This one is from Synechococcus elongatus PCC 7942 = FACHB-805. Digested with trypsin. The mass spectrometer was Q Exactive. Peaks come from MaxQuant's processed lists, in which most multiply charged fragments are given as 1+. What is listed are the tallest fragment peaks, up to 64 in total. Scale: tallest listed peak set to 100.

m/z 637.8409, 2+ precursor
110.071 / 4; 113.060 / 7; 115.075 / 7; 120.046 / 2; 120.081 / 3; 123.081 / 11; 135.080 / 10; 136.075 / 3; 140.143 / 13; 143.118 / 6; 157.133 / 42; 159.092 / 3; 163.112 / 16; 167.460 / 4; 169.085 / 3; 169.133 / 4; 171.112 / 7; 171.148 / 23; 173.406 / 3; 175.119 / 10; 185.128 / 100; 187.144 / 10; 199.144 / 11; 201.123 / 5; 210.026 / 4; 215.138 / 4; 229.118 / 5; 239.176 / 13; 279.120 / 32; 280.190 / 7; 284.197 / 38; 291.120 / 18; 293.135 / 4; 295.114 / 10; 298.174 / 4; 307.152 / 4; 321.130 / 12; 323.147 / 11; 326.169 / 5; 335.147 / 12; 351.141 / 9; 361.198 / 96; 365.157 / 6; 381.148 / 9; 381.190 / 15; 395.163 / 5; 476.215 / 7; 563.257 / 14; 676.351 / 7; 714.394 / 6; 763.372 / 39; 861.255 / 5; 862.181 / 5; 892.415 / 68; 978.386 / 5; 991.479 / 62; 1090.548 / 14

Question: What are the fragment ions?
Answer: y1 (175.119); y2 (361.198); y4 (563.257); y6 (763.372); y7 (892.415); y8 (991.479); y9 (1090.548); b2 (185.128); b3 (284.197); a2 (157.133); int AV-CO (143.118); int AV (171.112); int VV-CO (171.148); int VV (199.144); int SL (201.123); int VE (229.118); immonium W (159.092)

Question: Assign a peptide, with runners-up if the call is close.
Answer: LAVVESLSDWR
Reliability: 99%